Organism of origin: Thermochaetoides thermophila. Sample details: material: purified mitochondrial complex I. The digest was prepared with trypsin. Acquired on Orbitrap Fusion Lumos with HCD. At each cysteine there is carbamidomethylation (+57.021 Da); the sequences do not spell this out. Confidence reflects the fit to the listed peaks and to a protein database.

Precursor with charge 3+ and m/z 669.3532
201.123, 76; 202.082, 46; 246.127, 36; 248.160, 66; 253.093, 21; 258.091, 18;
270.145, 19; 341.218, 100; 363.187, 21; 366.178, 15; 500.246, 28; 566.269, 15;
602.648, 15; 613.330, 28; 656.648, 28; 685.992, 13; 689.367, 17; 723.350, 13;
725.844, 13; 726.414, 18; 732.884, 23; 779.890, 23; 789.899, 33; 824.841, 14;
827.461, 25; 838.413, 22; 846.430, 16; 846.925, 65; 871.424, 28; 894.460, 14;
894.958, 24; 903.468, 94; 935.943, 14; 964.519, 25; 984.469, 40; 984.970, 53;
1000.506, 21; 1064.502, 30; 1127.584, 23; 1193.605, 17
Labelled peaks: 248.160 [y2 +TK], 363.187 [y3 +D], 500.246 [y4 +H], 613.330 [y5 +L], 726.414 [y6 +I], 827.461 [y7 +T], 964.519 [y8 +H], 1127.584 [y9 +Y], 689.367 [y11++ +HL], 732.884 [y12++ +S], 789.899 [y13++ +N], 846.925 [y14++ +N], 903.468 [y15++ +L], 602.648 [y15+++], 201.123 [b2 +SL], 838.413 [y14-NH3++], 894.460 [y15-H2O++], 894.958 [y15-NH3++], 202.082 [NS internal], 253.093 [HD internal], 341.218 [LLN internal], 366.178 [LHD internal]
Ranking:
* SLLNNSHLYHTILHDTK: firm
Chemical formula: C89H140N26O27
Calculated monoisotopic mass: 2005.0381 Da
Error: -0.2 ppm
Source protein: Dihydrolipoamide dehydrogenase (CTHT_0048590, G0SB20)
Residues: 88-104
Protein's organism: Chaetomium thermophilum